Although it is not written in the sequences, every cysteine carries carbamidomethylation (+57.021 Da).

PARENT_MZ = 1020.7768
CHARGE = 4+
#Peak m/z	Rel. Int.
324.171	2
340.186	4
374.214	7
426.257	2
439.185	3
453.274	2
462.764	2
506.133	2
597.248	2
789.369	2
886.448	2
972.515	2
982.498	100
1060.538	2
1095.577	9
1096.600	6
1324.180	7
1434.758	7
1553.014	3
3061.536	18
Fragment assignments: 374.214 -> y4+, 982.498 -> y10+, 1095.577 -> y11+, 1434.758 -> y14+, 972.515 -> b9+, 1060.538 -> b20++, 340.186 -> internal PEI
Ranked matches:
1) GNIISKEMVGTMNKDAIVFALSNPDPEILPPDALDAGAR: low

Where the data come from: The specimen is from Nitrososphaera viennensis EN76. Recorded for this sample: strain: EN76; material: cells; treatment: copper limitation (TETA chelator); time: 13 days; extract: TRIzol protein extract. Cleaved with trypsin. Measured on Q Exactive Plus. Fragment peaks have been charge-reduced to 1+ wherever their charge could be determined.